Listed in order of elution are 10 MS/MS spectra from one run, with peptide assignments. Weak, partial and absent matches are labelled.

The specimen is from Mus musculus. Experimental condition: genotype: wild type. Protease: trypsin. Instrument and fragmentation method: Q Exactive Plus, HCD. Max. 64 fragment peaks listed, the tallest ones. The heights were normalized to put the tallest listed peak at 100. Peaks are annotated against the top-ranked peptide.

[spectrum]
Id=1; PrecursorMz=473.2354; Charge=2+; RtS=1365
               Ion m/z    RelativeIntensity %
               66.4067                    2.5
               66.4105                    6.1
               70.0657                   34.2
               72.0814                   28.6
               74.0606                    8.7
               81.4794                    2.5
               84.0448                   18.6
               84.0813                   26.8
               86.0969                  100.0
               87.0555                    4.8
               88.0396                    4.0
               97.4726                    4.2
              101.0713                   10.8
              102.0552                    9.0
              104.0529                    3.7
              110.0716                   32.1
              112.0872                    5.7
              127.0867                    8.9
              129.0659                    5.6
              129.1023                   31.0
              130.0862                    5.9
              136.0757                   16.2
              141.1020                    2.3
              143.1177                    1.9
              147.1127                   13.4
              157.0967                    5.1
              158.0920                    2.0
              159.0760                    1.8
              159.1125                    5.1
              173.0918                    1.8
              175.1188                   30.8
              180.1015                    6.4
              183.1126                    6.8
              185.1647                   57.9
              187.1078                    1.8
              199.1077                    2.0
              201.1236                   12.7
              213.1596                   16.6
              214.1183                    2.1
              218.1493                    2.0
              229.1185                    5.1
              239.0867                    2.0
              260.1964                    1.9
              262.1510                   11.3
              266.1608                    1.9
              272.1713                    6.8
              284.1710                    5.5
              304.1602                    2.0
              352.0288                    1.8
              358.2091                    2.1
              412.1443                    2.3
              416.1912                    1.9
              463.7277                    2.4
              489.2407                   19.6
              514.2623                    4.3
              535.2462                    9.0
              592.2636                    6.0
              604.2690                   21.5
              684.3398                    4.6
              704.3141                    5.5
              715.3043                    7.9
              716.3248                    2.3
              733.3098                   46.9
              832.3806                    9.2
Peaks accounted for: imm. V 72.0814 | imm. E-H2O 84.0448 | imm. L/I 86.0969 | imm. Q 101.0713 | imm. E 102.0552 | imm. R-NH3 112.0872 | y1-NH3 158.0920 | y1 175.1188 | a2 185.1647 | internal VE-CO 201.1236 | b2 213.1596 | internal VE 229.1185 | y2 304.1602 | y4 489.2407 | y5 604.2690 | y6-H2O 715.3043 | y6 733.3098 | y7 832.3806
Proposed sequence: IVEN(deam)GQER
Confidence in the match: secure, 99%
Mods: deamidation on N4; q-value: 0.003; Measured neutral mass: 944.456 Da

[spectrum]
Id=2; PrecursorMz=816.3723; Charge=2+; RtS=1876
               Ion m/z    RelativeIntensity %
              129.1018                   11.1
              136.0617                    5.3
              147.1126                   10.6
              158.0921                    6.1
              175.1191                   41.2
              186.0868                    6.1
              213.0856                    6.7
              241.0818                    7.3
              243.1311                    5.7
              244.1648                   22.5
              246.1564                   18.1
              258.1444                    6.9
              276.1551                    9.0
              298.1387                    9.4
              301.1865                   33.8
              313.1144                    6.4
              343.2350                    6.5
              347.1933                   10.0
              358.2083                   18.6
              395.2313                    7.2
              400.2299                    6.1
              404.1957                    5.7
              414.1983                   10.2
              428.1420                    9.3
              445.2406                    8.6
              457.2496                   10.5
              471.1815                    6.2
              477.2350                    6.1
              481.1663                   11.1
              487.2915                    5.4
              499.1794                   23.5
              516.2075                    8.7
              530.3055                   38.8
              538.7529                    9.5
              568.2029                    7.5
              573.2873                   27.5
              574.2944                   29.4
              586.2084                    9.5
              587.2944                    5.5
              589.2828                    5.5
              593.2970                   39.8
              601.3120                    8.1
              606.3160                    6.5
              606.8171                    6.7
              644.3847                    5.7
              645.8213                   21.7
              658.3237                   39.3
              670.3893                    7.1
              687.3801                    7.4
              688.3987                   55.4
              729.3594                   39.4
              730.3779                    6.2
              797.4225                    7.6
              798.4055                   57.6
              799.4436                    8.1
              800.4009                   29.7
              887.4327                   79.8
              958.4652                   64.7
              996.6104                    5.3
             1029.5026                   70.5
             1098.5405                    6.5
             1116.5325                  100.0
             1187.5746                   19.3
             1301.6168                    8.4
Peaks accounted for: y1-NH3 158.0921 | y1 175.1191 | internal NA 186.0868 | b4-H2O 313.1144 | y3 400.2299 | b5-NH3 428.1420 | y4 457.2496 | b6-NH3 499.1794 | b6 516.2075 | b7-NH3 586.2084 | y6 601.3120 | y7 658.3237 | y8 729.3594 | y9 800.4009 | y10 887.4327 | y11 958.4652 | y12 1029.5026 | y13-H2O 1098.5405 | y13 1116.5325 | y14 1187.5746 | y15 1301.6168
Proposed sequence: GGTDNASAASAAGGSGPQR
Confidence in the match: secure, 99%
Mods: none; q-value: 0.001; Measured neutral mass: 1630.730 Da

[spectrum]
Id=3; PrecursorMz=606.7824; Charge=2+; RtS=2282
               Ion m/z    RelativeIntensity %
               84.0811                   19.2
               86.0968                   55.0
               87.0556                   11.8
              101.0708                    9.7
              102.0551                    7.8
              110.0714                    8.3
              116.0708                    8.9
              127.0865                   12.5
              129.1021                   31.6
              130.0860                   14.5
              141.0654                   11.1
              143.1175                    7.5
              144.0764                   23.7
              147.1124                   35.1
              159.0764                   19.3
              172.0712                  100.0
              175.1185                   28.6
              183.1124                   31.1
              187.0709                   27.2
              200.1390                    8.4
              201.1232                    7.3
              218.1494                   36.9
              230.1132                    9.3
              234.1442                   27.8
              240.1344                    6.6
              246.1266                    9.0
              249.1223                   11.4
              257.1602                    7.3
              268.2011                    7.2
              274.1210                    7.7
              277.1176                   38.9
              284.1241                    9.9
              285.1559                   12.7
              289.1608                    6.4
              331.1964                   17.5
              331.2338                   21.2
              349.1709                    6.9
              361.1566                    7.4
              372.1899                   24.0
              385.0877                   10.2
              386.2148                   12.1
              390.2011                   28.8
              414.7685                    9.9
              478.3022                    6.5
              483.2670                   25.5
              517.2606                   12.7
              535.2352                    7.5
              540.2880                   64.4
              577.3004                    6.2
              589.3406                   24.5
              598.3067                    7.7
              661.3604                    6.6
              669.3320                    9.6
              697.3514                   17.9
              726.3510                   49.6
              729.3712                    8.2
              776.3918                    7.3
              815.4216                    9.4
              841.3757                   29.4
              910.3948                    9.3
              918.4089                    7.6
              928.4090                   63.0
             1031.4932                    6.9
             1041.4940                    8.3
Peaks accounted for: imm. L/I 86.0968 | a1 87.0556 | imm. E 102.0551 | a2 144.0764 | internal GE-CO 159.0764 | b2 172.0712 | y1 175.1185 | internal LS-H2O 183.1124 | internal GE 187.0709 | internal LS 201.1232 | a3 257.1602 | internal EGP 284.1241 | b3 285.1559 | y3 289.1608 | b4 372.1899 | y4 386.2148 | y5 483.2670 | y6 540.2880 | y7 669.3320 | y8 726.3510 | y9 841.3757 | y10-H2O 910.3948 | y10 928.4090 | y11 1041.4940
Proposed sequence: (cam)-GGLSDGEGPPGGR
Confidence in the match: favoured, 75%
Measured neutral mass: 1211.550 Da

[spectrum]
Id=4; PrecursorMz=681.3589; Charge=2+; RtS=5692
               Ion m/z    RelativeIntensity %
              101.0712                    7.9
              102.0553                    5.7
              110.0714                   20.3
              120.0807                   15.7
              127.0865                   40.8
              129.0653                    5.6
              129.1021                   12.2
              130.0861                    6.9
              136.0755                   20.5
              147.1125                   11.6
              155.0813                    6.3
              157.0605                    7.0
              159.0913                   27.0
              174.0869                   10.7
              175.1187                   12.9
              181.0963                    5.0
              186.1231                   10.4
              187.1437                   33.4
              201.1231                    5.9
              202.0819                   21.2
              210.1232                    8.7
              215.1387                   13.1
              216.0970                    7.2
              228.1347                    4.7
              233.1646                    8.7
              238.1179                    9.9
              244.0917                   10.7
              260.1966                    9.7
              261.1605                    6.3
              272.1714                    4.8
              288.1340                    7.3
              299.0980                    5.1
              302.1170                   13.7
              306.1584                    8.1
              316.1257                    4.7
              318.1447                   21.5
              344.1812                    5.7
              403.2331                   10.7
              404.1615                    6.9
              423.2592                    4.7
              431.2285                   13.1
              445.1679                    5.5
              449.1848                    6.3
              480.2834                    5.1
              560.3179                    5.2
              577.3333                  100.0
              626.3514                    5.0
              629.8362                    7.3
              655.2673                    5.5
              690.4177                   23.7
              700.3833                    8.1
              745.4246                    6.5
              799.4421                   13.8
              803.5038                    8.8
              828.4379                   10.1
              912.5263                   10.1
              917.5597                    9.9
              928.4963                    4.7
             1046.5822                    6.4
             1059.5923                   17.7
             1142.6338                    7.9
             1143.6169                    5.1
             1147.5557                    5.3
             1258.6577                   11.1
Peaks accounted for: imm. E 102.0553 | y1-H2O 129.1021 | y1-NH3 130.0861 | imm. Y 136.0755 | y1 147.1125 | a2 174.0869 | b2 202.0819 | y2 260.1966 | b3-NH3 299.0980 | b3 316.1257 | internal PGY 318.1447 | y3 423.2592 | internal LPGY 431.2285 | b4 445.1679 | y4 480.2834 | y5 577.3333 | b6-NH3 655.2673 | y6 690.4177 | y7 803.5038 | y9 1046.5822
Proposed sequence: NSNENLLPGYLK
Confidence in the match: secure, 99%
Mods: none; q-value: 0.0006; Measured neutral mass: 1360.703 Da

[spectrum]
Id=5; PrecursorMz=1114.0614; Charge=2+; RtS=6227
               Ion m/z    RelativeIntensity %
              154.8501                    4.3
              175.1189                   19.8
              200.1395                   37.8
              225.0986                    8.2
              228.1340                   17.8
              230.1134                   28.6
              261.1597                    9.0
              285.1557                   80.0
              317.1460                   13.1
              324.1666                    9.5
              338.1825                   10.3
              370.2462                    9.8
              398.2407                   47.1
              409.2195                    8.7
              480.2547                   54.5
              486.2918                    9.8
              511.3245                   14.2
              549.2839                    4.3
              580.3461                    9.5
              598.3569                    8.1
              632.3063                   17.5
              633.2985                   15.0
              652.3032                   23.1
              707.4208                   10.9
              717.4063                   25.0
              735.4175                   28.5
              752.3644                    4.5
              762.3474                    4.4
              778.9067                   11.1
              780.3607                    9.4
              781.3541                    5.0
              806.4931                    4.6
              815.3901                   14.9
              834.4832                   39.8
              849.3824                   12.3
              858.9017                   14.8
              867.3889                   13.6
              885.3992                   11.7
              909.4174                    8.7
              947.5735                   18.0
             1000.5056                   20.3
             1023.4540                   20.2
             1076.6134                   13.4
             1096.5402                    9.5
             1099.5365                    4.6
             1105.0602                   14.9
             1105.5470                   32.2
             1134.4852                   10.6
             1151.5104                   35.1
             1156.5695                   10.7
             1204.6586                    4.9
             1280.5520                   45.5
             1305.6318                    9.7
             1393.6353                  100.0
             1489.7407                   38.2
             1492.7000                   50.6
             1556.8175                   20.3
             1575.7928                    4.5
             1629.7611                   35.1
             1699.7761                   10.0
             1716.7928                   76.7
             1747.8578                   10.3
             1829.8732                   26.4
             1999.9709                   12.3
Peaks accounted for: y1 175.1189 | a2 200.1395 | internal SH 225.0986 | b2 228.1340 | b3 285.1557 | internal SHV 324.1666 | y2 338.1825 | a4 370.2462 | b4 398.2407 | y3 409.2195 | y4 480.2547 | b5 511.3245 | b6-H2O 580.3461 | b6 598.3569 | y6 652.3032 | a7 707.4208 | b7-H2O 717.4063 | b7 735.4175 | y7 781.3541 | a8 806.4931 | y14²⁺ 815.3901 | b8 834.4832 | y15²⁺ 858.9017 | y8 909.4174 | b9 947.5735 | y18²⁺ 1000.5056 | y9 1023.4540 | b10 1076.6134 | prec-H2O²⁺ 1105.0602 | prec-NH3²⁺ 1105.5470 | y10-NH3 1134.4852 | y10 1151.5104 | b11 1204.6586 | y11 1280.5520 | y12 1393.6353 | y13 1492.7000 | b14 1575.7928 | y14 1629.7611 | y15-NH3 1699.7761 | y15 1716.7928 | b16 1747.8578 | y16 1829.8732 | y18 1999.9709
Proposed sequence: (cam)-AVGLISHVLEQNQEGDAAYR
Confidence in the match: favoured, 65%
Measured neutral mass: 2226.108 Da

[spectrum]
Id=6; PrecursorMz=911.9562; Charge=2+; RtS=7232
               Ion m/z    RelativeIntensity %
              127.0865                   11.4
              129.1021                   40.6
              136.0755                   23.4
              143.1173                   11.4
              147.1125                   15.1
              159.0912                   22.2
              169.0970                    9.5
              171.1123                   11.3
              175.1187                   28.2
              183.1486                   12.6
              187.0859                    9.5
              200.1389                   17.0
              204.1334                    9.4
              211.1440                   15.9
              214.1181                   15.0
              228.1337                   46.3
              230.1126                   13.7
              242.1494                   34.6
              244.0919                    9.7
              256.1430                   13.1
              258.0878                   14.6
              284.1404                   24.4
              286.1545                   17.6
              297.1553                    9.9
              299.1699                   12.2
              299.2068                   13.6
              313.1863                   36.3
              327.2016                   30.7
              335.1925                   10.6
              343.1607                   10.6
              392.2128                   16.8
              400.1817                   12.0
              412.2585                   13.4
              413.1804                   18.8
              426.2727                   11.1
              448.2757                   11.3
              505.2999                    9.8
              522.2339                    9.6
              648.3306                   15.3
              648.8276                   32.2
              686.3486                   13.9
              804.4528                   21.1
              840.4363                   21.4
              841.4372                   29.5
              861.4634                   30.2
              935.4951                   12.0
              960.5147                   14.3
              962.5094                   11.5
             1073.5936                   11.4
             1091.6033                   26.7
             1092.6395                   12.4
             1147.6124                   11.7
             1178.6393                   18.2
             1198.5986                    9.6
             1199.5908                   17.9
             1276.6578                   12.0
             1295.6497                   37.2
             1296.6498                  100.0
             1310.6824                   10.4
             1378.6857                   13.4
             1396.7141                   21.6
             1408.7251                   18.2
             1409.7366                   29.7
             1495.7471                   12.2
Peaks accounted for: a1 129.1021 | y1 147.1125 | b2 214.1181 | y3 335.1925 | b3 343.1607 | b4 400.1817 | y4 448.2757 | y11 1147.6124 | y12 1276.6578
Proposed sequence: (cam)-VGEGFEETLGEAVISTK
Confidence in the match: outside chance, 20%
Other possibilities: (cam)-VGEGFEETLGEAVLSTK (outside chance, 20%)
The I/L forms fit the peaks equally well.
Measured neutral mass: 1821.898 Da

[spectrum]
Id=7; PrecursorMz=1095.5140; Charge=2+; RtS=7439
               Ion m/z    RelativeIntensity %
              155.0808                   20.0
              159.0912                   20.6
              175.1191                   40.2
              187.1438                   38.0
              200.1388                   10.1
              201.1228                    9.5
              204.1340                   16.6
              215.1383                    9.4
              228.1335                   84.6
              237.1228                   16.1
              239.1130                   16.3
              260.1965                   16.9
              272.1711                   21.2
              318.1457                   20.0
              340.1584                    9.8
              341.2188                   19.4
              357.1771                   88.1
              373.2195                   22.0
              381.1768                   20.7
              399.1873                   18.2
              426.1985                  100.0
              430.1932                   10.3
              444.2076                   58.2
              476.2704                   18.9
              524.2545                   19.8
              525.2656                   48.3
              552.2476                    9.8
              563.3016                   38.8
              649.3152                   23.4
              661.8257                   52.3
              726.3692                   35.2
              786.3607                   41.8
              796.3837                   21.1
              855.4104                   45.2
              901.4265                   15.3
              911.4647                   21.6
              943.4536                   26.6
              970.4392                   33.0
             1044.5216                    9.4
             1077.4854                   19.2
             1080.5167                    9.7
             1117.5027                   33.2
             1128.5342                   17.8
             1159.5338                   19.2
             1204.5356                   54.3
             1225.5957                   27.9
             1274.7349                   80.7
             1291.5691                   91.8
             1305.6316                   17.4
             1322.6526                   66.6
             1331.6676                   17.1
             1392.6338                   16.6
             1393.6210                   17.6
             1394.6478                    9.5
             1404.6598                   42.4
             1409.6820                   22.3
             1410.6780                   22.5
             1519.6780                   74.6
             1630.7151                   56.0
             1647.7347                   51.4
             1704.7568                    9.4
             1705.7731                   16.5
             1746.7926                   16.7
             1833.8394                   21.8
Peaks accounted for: a2 200.1388 | internal LS 201.1228 | b2 228.1335 | y2 260.1965 | b3 357.1771 | b4-H2O 426.1985 | internal SVQD 430.1932 | b4 444.2076 | y4 476.2704 | b5-H2O 525.2656 | y5 563.3016 | y6 726.3692 | b7 786.3607 | y7 855.4104 | y8 970.4392 | y9 1117.5027 | y10 1204.5356 | y11 1291.5691 | y12 1404.6598 | y13 1519.6780 | y14-NH3 1630.7151 | y14 1647.7347 | y15 1746.7926 | y16 1833.8394
Proposed sequence: (cam)-LGESVQDLSSFDEYSSELK
Confidence in the match: favoured, 70%
Measured neutral mass: 2189.013 Da

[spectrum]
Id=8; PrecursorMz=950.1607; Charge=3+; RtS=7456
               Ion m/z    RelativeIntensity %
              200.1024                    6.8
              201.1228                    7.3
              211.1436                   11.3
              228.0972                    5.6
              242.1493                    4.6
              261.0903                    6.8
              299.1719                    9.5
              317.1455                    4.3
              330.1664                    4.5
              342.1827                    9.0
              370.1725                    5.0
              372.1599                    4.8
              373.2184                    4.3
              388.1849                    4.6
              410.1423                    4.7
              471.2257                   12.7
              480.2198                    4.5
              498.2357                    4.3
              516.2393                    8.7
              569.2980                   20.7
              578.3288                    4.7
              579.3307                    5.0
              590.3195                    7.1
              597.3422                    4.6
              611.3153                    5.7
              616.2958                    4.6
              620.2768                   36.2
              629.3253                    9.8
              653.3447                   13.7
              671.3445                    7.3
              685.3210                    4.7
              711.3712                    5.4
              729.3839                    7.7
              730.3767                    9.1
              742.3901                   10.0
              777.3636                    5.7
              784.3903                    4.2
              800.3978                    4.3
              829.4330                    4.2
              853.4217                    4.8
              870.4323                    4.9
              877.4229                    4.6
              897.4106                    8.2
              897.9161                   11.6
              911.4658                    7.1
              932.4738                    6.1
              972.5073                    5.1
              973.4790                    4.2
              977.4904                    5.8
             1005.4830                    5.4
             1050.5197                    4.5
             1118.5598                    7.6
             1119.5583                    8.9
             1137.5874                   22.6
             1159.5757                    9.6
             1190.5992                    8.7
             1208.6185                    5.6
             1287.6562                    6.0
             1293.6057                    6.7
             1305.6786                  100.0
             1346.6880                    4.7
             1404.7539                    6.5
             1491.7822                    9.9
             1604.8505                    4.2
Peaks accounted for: internal AQ 200.1024 | internal IS 201.1228 | b3-H2O 228.0972 | internal QI 242.1493 | internal AVQ 299.1719 | b4 317.1455 | internal DTL 330.1664 | b5-H2O 370.1725 | b5 388.1849 | b6-H2O 498.2357 | b6 516.2393 | y10²⁺ 569.2980 | b7-H2O 611.3153 | b7 629.3253 | y12²⁺ 653.3447 | b9 829.4330 | y7 870.4323 | y10 1137.5874 | y11-H2O 1190.5992 | y11 1208.6185 | y12-H2O 1287.6562 | y12 1305.6786 | y13 1404.7539 | y14 1491.7822 | y15 1604.8505
Proposed sequence: STGAAQIISAAGDTLSVPAPAVQHEDTIK
Confidence in the match: probable, 90%
Mods: none; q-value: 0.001; Measured neutral mass: 2847.460 Da

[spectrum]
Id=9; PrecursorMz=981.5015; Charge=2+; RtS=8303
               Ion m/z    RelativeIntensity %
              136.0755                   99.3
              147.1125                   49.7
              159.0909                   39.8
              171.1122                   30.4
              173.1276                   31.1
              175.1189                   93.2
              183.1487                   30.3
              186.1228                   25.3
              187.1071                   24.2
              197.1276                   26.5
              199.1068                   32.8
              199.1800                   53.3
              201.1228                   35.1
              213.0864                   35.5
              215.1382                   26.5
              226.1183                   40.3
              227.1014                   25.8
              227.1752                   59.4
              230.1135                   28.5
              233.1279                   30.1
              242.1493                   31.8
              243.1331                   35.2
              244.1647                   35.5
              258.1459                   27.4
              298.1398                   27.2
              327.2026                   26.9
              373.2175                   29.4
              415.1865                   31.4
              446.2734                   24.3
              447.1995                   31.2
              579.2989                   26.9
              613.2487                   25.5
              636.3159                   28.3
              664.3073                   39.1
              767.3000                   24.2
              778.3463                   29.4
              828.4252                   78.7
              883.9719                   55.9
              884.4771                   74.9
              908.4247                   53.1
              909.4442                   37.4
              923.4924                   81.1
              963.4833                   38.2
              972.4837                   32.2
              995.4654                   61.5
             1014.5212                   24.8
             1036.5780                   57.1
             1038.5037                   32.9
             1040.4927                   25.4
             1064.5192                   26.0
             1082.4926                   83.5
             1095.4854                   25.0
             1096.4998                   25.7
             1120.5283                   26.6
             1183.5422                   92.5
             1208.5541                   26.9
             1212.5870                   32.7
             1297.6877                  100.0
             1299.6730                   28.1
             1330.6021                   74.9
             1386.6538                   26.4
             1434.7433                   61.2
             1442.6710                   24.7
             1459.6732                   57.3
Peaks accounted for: y1 175.1189 | y4 446.2734 | b7 664.3073 | b8 778.3463 | y9 923.4924 | prec-NH3²⁺ 972.4837 | y10 1036.5780 | b10 1038.5037 | y12 1297.6877 | y13 1434.7433
Proposed sequence: SGGPDLHNFISSGFVTLGR at M+1
Confidence in the match: probable, 90%
Mods: none; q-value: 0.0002; Measured neutral mass: 1960.988 Da (M+1 peak)

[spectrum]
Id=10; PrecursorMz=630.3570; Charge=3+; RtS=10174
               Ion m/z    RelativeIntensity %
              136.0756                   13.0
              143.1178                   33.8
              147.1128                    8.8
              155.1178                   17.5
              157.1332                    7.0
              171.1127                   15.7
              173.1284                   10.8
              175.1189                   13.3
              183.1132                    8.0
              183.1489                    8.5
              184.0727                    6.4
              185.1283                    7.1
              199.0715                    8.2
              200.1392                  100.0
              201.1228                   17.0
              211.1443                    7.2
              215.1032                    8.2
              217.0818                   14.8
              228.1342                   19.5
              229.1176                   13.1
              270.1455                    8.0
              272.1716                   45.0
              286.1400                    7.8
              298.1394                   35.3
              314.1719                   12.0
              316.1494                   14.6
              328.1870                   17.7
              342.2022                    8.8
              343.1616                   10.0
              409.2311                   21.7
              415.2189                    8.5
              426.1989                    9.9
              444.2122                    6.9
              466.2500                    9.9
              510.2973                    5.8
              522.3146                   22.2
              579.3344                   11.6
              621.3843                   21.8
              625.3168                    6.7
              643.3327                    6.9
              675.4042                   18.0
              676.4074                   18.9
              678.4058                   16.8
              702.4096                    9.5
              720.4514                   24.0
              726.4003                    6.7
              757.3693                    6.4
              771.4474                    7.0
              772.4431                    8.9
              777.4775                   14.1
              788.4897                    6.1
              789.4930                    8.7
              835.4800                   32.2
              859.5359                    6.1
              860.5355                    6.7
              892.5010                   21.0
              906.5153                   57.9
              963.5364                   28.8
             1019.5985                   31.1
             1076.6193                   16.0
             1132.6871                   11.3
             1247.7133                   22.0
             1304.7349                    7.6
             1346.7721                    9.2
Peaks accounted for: internal LA-CO 157.1332 | internal TV-CO 173.1284 | y1 175.1189 | internal TV-H2O 183.1132 | internal LA 185.1283 | internal DT-H2O 199.0715 | a2 200.1392 | internal TV 201.1228 | internal VD 215.1032 | internal DT 217.0818 | b2 228.1342 | internal LD 229.1176 | y2 272.1716 | internal ADV 286.1400 | internal DTV-H2O 298.1394 | internal VVD 314.1719 | internal DTV 316.1494 | internal VDL 328.1870 | internal DLL 342.2022 | b3 343.1616 | y3 409.2311 | internal DTVV 415.2189 | b4-H2O 426.1989 | b4 444.2122 | y4 522.3146 | y5 621.3843 | y6 720.4514 | b7 757.3693 | y7 835.4800 | y8 906.5153 | y9 1019.5985 | y10 1132.6871 | y11 1247.7133 | y12 1346.7721
Proposed sequence: (cam)-GLDTVVDLLADVVLHPR
Confidence in the match: favoured, 65%
Measured neutral mass: 1888.049 Da